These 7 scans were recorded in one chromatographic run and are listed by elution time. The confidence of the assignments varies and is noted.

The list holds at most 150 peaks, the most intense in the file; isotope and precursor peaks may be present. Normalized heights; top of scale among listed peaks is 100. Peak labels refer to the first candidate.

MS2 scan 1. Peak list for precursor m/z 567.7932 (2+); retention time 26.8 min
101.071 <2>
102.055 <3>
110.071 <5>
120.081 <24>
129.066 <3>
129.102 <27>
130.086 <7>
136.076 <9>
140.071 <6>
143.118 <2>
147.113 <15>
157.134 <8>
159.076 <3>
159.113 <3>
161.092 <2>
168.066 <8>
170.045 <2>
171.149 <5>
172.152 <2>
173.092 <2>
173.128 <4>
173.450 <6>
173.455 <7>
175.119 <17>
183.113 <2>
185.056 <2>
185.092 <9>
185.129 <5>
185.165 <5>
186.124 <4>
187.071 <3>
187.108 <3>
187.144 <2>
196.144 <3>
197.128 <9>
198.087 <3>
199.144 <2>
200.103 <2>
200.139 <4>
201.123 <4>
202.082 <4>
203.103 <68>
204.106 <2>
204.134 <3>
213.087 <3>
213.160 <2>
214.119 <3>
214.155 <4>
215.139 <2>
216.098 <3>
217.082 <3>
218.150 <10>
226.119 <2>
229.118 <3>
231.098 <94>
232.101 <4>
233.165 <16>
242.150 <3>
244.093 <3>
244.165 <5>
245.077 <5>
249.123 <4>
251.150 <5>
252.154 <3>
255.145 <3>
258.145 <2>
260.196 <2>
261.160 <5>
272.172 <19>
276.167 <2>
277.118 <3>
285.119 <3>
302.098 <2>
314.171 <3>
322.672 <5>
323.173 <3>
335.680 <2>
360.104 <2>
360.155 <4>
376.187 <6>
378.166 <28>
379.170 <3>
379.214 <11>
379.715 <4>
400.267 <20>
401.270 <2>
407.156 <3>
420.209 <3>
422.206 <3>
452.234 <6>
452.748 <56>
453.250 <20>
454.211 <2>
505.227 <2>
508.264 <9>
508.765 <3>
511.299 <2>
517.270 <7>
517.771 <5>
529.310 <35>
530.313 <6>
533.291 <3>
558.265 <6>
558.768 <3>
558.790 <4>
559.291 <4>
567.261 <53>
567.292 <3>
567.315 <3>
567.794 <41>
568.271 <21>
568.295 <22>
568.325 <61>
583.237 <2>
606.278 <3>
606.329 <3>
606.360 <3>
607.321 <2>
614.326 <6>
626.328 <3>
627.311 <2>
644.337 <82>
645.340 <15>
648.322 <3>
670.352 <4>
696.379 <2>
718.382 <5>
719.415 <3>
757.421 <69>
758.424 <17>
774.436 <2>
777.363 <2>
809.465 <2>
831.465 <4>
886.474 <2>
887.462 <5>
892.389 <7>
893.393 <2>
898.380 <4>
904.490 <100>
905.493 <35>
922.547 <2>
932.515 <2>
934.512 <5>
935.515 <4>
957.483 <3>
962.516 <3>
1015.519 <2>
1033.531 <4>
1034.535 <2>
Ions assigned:
- 102.055: immonium E
- 120.081: immonium F
- 175.119: y1
- 201.123: LD-CO internal
- 203.103: a2
- 204.106: a2 iso1
- 213.087: b2-H2O
- 217.082: DE-CO internal
- 229.118: LD internal
- 231.098: b2
- 232.101: b2 iso1
- 233.165: FL-CO internal
- 245.077: DE internal
- 249.123: EF-CO internal
- 255.145: y2-NH3
- 258.145: EK internal
- 261.160: FL internal
- 272.172: y2
- 277.118: EF internal
- 322.672: y5^2
- 323.173: y5^2 iso1
- 360.155: b3-H2O
- 376.187: FLD internal
- 378.166: b3
- 379.170: b3 iso1
- 379.214: y6^2
- 379.715: y6^2 iso1
- 400.267: y3
- 401.270: y3 iso1
- 452.748: y7^2
- 453.250: y7^2 iso1
- 505.227: EFLD internal
- 508.264: y8-H2O^2
- 508.765: y8-H2O^2 iso1
- 511.299: y4-H2O
- 517.270: y8^2
- 517.771: y8^2 iso1
- 529.310: y4
- 530.313: y4 iso1
- 558.790: precursor-H2O^2
- 559.291: precursor-H2O^2 iso1
- 567.794: precursor^2
- 568.295: precursor^2 iso1
- 606.278: b5
- 626.328: y5-H2O
- 627.311: y5-NH3
- 644.337: y5
- 645.340: y5 iso1
- 757.421: y6
- 758.424: y6 iso1
- 886.474: y7-H2O
- 887.462: y7-NH3
- 904.490: y7
- 905.493: y7 iso1
- 1015.519: y8-H2O
- 1033.531: y8
- 1034.535: y8 iso1
Best candidate: TEFLDEKPR
Conf.: 99%
Also possible: -

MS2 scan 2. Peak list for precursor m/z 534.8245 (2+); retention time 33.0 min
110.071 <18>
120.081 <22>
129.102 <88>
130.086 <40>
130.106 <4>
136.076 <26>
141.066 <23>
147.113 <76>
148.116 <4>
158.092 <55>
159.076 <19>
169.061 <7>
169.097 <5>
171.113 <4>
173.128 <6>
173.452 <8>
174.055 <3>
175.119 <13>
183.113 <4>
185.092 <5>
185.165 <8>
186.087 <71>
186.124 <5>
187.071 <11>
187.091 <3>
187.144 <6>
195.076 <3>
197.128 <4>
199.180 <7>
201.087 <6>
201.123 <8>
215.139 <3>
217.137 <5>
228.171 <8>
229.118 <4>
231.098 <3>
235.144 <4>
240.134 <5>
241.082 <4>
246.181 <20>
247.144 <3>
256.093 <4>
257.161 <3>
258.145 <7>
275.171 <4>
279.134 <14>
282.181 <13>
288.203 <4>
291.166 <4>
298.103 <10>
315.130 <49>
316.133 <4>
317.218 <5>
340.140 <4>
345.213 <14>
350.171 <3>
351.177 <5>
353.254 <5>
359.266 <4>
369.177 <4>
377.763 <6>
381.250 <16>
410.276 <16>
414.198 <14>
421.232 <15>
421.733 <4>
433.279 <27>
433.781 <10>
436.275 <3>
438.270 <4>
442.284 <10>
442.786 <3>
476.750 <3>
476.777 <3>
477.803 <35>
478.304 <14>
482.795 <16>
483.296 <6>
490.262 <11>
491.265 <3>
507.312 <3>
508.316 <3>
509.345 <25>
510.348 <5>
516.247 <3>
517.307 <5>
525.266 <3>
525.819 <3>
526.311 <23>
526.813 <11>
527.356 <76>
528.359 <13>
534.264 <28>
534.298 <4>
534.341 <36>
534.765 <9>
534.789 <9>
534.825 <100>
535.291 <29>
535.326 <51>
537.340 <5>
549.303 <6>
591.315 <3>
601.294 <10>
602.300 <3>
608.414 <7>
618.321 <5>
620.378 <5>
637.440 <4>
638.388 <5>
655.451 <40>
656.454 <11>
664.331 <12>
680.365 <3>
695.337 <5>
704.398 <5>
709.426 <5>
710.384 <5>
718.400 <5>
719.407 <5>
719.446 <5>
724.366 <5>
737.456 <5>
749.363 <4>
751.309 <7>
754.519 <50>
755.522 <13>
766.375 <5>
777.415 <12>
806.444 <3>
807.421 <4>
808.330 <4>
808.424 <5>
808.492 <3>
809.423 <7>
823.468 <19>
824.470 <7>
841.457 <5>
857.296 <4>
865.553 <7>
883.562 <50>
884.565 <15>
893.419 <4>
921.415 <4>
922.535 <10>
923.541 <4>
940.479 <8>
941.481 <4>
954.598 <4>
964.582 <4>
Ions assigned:
- 129.102: y1-H2O
- 130.086: y1-NH3
- 130.106: y1-H2O iso1
- 147.113: y1
- 148.116: y1 iso1
- 158.092: a2
- 169.061: b2-NH3
- 169.097: PA internal
- 186.087: b2
- 187.091: b2 iso1
- 201.087: AE internal
- 201.123: EV-CO internal
- 228.171: y2-H2O
- 229.118: EV internal
- 246.181: y2
- 282.181: PAL internal
- 298.103: b3-NH3
- 315.130: b3
- 316.133: b3 iso1
- 359.266: y3
- 377.763: y7^2
- 381.250: PALV internal
- 410.276: KPAL internal
- 414.198: b4
- 433.279: y8-H2O^2
- 433.781: y8-H2O^2 iso1
- 442.284: y8^2
- 442.786: y8^2 iso1
- 477.803: y9^2
- 478.304: y9^2 iso1
- 525.266: b5-NH3
- 525.819: precursor-H2O^2
- 526.311: precursor-NH3^2
- 526.813: precursor-NH3^2 iso1
- 527.356: y5
- 528.359: y5 iso1
- 534.825: precursor^2
- 535.326: precursor^2 iso1
- 655.451: y6
- 656.454: y6 iso1
- 710.384: b7
- 754.519: y7
- 755.522: y7 iso1
- 806.444: b8-NH3
- 823.468: b8
- 824.470: b8 iso1
- 865.553: y8-H2O
- 883.562: y8
- 884.565: y8 iso1
- 922.535: b9
- 923.541: b9 iso1
- 954.598: y9
Best candidate: NAEVKPALVK
Conf.: 99%
Also possible: -

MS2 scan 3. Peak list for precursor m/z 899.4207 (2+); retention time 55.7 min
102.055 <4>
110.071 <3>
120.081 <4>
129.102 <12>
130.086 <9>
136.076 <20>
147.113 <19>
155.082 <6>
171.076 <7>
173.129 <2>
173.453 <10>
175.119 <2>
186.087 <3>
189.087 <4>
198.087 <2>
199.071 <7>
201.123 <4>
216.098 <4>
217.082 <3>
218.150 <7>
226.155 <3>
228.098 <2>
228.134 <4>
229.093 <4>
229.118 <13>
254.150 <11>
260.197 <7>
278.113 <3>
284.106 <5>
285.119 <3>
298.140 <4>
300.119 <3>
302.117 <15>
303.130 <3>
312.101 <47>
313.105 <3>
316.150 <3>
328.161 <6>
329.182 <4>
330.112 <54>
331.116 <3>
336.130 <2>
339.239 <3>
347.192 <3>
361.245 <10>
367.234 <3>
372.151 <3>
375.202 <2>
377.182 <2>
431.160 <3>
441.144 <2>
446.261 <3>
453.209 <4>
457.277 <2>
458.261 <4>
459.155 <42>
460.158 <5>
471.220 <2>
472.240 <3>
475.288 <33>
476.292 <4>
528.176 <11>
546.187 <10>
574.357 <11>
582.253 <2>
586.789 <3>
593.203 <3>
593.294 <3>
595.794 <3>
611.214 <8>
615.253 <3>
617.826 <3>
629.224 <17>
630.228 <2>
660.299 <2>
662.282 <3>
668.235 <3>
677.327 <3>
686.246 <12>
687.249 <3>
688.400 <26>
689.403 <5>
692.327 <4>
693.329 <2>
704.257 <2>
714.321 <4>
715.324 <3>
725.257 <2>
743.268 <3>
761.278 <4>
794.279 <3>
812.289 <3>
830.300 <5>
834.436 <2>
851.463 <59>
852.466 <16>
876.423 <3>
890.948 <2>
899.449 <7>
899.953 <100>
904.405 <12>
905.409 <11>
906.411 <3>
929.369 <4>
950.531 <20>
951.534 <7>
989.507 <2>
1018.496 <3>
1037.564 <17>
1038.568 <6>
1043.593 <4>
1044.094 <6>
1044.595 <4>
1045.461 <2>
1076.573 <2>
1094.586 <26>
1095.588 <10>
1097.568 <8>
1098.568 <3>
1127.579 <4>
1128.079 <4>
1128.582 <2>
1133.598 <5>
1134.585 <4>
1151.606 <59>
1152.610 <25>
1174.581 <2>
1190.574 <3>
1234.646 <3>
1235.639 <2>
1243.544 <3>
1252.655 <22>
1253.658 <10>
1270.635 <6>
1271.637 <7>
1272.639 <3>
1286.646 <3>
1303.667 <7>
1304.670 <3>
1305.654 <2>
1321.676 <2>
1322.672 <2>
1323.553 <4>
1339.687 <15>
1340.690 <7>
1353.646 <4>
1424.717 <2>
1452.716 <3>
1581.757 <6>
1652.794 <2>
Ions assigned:
- 102.055: immonium E
- 129.102: y1-H2O
- 130.086: y1-NH3
- 136.076: immonium Y
- 147.113: y1
- 171.076: ST-H2O internal
- 189.087: ST internal
- 198.087: NT-H2O internal
- 199.071: ES-H2O internal
- 201.123: VE-CO internal
- 216.098: NT internal
- 217.082: ES internal
- 229.118: VE internal
- 260.197: y2
- 278.113: YN internal
- 298.140: SVE-H2O internal
- 302.117: a3
- 303.130: STGG internal
- 312.101: b3-H2O
- 313.105: b3-H2O iso1
- 316.150: SVE internal
- 328.161: NVN internal
- 329.182: NTI internal
- 330.112: b3
- 331.116: b3 iso1
- 361.245: y3
- 377.182: VYN internal
- 431.160: a4
- 441.144: b4-H2O
- 457.277: y4-H2O
- 458.261: y4-NH3
- 459.155: b4
- 460.158: b4 iso1
- 475.288: y4
- 476.292: y4 iso1
- 528.176: b5-H2O
- 546.187: b5
- 574.357: y5
- 617.826: y12-H2O^2
- 629.224: b6-H2O
- 630.228: b6-H2O iso1
- 686.246: b7-H2O
- 687.249: b7-H2O iso1
- 688.400: y6
- 689.403: y6 iso1
- 704.257: b7
- 743.268: b8-H2O
- 761.278: b8
- 830.300: b9-H2O
- 834.436: y7-NH3
- 851.463: y7
- 852.466: y7 iso1
- 929.369: b10-H2O
- 950.531: y8
- 951.534: y8 iso1
- 1037.564: y9
- 1038.568: y9 iso1
- 1076.573: y10-H2O
- 1094.586: y10
- 1095.588: y10 iso1
- 1133.598: y11-H2O
- 1134.585: y11-NH3
- 1151.606: y11
- 1152.610: y11 iso1
- 1234.646: y12-H2O
- 1235.639: y12-H2O iso1
- 1252.655: y12
- 1253.658: y12 iso1
- 1321.676: y13-H2O
- 1322.672: y13-H2O iso1
- 1323.553: b13
- 1339.687: y13
- 1340.690: y13 iso1
Best candidate: C(pyrocam)SVESTGGSVYNVNTIK
Conf.: 70%
Also possible: none of these (30%)

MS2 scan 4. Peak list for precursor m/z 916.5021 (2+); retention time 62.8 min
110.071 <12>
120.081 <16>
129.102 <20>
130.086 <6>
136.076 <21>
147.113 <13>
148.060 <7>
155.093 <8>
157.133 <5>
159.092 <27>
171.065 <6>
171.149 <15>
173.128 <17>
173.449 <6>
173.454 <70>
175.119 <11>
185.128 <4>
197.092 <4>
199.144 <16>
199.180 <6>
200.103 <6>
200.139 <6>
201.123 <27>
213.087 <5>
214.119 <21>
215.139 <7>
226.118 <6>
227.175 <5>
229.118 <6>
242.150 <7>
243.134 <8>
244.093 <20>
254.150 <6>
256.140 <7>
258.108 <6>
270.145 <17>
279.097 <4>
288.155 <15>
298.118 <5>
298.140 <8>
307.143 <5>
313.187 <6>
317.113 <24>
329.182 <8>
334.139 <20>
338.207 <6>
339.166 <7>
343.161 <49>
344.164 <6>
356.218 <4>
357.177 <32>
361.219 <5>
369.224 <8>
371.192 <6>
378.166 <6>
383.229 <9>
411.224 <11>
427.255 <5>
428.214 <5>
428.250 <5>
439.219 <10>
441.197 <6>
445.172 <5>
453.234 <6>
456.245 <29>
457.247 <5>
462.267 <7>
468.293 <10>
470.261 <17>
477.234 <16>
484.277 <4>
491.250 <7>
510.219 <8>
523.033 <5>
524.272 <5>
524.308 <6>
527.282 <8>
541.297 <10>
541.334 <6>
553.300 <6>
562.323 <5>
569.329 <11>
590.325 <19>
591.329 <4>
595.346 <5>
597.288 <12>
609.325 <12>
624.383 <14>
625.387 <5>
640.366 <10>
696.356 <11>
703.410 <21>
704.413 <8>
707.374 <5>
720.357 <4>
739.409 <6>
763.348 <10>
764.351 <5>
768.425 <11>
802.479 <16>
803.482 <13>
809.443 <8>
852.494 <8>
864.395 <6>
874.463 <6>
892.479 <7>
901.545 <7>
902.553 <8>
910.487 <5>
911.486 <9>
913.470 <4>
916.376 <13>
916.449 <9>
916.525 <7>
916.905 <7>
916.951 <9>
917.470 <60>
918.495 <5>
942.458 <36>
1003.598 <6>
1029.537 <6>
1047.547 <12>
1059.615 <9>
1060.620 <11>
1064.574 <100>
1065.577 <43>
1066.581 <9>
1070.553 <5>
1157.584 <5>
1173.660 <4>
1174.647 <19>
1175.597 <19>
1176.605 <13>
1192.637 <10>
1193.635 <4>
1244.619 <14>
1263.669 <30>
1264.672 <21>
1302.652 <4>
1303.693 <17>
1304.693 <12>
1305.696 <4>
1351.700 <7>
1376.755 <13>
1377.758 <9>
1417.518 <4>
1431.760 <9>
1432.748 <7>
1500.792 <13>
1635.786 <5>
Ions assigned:
- 173.128: a2
- 175.119: y1
- 201.123: b2
- 270.145: b3-H2O
- 288.155: b3
- 361.219: y3
- 383.229: b4-H2O
- 462.267: y4
- 590.325: y5
- 591.329: y5 iso1
- 703.410: y6
- 704.413: y6 iso1
- 707.374: y13-H2O^2
- 802.479: y7
- 803.482: y7 iso1
- 901.545: y8
- 902.553: y8 iso1
- 1059.615: y10
- 1060.620: y10 iso1
- 1174.647: y11
- 1303.693: y12
- 1304.693: y12 iso1
- 1305.696: y12 iso2
Best candidate: SLSLQEN(deam)GTVVIQTSVR
Conf.: 90%
Also possible: -

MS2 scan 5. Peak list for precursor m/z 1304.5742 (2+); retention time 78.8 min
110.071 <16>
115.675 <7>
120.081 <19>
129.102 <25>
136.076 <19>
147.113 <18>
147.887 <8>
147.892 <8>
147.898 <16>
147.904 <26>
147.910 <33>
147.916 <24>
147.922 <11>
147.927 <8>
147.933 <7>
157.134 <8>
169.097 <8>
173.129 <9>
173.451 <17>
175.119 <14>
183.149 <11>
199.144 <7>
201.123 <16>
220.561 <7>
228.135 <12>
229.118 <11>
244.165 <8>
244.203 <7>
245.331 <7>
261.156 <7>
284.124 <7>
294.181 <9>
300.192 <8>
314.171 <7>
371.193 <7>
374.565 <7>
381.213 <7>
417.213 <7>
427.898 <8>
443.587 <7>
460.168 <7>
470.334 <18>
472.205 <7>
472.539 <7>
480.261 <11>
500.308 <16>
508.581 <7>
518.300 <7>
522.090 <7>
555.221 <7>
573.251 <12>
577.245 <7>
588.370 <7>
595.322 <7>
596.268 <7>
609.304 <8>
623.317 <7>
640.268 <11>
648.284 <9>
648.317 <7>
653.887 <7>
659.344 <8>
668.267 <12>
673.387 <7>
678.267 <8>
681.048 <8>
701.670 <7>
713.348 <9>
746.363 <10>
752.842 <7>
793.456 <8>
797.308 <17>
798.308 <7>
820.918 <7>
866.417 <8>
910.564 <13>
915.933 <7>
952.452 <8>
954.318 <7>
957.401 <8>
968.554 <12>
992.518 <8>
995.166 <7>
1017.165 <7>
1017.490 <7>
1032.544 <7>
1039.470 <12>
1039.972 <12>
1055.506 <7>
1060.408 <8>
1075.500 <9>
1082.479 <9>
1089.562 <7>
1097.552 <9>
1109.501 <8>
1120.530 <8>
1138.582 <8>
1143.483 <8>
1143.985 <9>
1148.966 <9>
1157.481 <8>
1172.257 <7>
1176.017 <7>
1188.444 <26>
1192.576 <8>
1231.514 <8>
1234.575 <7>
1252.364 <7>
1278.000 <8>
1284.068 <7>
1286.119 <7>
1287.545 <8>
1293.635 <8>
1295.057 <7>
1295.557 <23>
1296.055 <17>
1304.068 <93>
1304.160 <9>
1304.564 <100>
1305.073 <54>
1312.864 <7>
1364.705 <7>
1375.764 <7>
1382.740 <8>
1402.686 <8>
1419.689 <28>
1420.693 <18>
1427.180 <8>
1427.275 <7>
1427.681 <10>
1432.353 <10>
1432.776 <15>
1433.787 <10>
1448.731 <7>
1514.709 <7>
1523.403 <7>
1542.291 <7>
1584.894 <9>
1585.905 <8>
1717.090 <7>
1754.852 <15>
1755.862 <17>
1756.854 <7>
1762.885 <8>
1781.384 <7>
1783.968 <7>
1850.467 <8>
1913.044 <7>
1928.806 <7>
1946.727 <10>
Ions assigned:
- 110.071: immonium H
- 120.081: immonium F
- 129.102: y1-H2O
- 147.113: y1
- 294.181: y2
- 460.168: b4
- 480.261: y3
- 609.304: y4
- 640.268: a6
- 668.267: b6
- 746.363: y5
- 797.308: b7
- 798.308: b7 iso1
- 1075.500: y8-NH3
- 1148.966: b19-NH3^2
- 1157.481: b19^2
- 1188.444: b10
- 1295.057: precursor-H2O^2
- 1295.557: precursor-NH3^2
- 1296.055: precursor-NH3^2 iso1
- 1304.068: precursor^2
- 1304.564: precursor^2 iso1
- 1305.073: precursor^2 iso2
- 1419.689: y11
- 1420.693: y11 iso1
Best candidate: NEESAHEDFEPMVQAFHEWFK picked at isotope +1
Conf.: 90%
Also possible: -

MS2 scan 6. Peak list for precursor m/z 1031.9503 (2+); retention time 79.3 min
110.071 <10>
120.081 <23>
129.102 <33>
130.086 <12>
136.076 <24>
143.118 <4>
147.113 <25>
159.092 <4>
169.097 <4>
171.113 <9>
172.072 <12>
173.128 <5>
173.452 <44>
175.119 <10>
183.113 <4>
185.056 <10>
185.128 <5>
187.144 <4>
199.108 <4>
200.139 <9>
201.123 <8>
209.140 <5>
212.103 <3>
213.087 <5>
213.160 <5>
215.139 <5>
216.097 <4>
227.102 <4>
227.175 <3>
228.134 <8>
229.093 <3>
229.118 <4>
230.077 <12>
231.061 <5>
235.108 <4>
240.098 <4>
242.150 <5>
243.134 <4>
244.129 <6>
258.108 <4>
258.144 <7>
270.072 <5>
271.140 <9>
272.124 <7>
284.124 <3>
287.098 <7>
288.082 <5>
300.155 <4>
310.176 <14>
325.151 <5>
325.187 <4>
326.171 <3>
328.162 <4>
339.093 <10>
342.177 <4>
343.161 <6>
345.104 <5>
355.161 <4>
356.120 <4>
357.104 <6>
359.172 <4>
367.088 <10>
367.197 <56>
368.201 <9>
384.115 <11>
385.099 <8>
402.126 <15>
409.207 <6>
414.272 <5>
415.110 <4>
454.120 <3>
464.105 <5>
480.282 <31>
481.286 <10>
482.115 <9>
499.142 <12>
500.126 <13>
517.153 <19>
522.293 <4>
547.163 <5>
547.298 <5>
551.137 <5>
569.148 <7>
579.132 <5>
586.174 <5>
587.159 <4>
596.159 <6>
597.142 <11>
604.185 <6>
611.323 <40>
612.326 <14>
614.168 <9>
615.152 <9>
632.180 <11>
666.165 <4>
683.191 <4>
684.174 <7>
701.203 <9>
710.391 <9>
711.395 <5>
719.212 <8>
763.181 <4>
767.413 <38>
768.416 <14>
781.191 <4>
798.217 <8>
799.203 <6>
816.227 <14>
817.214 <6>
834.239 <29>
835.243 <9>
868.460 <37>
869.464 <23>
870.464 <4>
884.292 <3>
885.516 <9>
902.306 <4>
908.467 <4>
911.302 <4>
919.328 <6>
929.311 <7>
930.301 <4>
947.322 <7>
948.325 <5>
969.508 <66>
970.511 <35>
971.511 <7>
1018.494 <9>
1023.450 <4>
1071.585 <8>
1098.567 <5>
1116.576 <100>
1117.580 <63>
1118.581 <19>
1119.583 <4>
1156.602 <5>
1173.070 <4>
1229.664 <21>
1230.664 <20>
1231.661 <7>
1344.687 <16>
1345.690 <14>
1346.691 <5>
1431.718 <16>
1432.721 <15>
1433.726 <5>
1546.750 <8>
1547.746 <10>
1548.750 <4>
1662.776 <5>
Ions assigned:
- 120.081: immonium F
- 129.102: y1-H2O
- 130.086: y1-NH3
- 136.076: immonium Y
- 143.118: LG-CO internal
- 147.113: y1
- 171.113: LG internal
- 172.072: GN internal
- 201.123: DI-CO internal
- 229.118: DI internal
- 230.077: ND internal
- 231.061: b2
- 258.144: TGV internal
- 270.072: b3-H2O
- 287.098: N(deam)GN internal
- 288.082: b3
- 310.176: y2
- 345.104: NDD internal
- 367.197: y3
- 368.201: y3 iso1
- 384.115: b4-H2O
- 385.099: b4-NH3
- 402.126: b4
- 480.282: y4
- 481.286: y4 iso1
- 499.142: b5-H2O
- 500.126: b5-NH3
- 517.153: b5
- 604.185: a6
- 611.323: y5
- 612.326: y5 iso1
- 614.168: b6-H2O
- 615.152: b6-NH3
- 632.180: b6
- 701.203: b7-H2O
- 710.391: y6
- 711.395: y6 iso1
- 719.212: b7
- 767.413: y7
- 768.416: y7 iso1
- 816.227: b8-H2O
- 817.214: b8-NH3
- 834.239: b8
- 835.243: b8 iso1
- 868.460: y8
- 869.464: y8 iso1
- 870.464: y8 iso2
- 919.328: a9
- 929.311: b9-H2O
- 930.301: b9-NH3
- 947.322: b9
- 948.325: b9 iso1
- 969.508: y9
- 970.511: y9 iso1
- 971.511: y9 iso2
- 1098.567: y10-H2O
- 1116.576: y10
- 1117.580: y10 iso1
- 1118.581: y10 iso2
- 1119.583: y10 iso3
- 1229.664: y11
- 1230.664: y11 iso1
- 1231.661: y11 iso2
- 1344.687: y12
- 1345.690: y12 iso1
- 1346.691: y12 iso2
- 1431.718: y13
- 1432.721: y13 iso1
- 1433.726: y13 iso2
- 1546.750: y14
- 1547.746: y14 iso1
- 1548.750: y14 iso2
Best candidate: DN(deam)GNDDSDIFTTGVMLGYK
Conf.: 85%
Also possible: DNGN(deam)DDSDIFTTGVMLGYK (10%)
The site of the modification is ambiguous.

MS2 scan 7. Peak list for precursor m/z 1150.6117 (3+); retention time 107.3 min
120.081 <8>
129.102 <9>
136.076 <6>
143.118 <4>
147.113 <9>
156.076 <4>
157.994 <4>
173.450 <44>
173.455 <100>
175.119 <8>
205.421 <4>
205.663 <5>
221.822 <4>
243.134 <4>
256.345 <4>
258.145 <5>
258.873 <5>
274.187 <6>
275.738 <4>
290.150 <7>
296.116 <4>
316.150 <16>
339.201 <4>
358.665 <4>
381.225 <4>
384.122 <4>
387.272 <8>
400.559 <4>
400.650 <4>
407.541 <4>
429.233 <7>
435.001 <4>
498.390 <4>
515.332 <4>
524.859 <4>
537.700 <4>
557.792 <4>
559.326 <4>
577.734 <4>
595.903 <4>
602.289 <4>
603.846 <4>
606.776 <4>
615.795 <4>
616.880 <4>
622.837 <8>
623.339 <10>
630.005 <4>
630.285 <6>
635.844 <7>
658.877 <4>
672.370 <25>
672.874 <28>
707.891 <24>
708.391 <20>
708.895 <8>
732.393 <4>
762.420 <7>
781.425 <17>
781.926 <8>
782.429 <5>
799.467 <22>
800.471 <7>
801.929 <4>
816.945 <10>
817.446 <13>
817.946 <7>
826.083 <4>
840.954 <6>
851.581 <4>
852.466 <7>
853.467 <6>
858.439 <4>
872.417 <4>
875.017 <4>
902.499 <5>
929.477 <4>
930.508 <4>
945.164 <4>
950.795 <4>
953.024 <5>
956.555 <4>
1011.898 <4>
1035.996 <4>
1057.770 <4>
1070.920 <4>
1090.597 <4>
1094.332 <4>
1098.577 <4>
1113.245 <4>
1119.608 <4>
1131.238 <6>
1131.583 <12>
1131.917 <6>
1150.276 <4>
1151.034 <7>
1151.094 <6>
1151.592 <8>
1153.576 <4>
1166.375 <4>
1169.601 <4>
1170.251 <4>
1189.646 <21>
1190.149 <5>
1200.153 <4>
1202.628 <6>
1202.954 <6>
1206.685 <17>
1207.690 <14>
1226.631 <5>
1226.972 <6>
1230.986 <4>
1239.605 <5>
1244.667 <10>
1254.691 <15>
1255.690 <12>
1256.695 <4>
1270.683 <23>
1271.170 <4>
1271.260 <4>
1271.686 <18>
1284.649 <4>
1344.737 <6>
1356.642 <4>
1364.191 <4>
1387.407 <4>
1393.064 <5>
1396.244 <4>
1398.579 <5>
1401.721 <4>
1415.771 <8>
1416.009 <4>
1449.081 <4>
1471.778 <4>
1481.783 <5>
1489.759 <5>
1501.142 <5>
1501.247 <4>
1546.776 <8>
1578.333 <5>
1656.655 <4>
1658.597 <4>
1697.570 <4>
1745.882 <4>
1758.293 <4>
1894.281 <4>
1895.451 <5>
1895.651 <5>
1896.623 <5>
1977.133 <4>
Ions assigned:
- 120.081: immonium F
- 175.119: y1
- 274.187: y2
- 387.272: y3
- 603.846: y11-CH4SO^2
- 635.844: y11^2
- 762.420: b7
- 799.467: y7
- 800.471: y7 iso1
- 929.477: y8-NH3
- 930.508: b9
- 1150.276: precursor^3
- 1206.685: y11-CH4SO
- 1207.690: y11-CH4SO iso1
- 1244.667: b13
- 1270.683: y11
- 1271.686: y11 iso1
- 1401.721: y12
- 1481.783: y14-CH4SO
- 1745.882: y16
Best candidate: FPIGISFPAGSGLVAFAAVTGSMPLNM(ox)PESVLVR picked at isotope +1
Conf.: 85%
Also possible: none of these (15%)

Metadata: The study's record names Sulfurospirillum multivorans and Sulfurospirillum cavolei NBRC 109482. Sample details: material: cells; extract: crude extract, short SDS gel cleanup. Protease for the digest: trypsin. These are HCD spectra acquired on Orbitrap Fusion.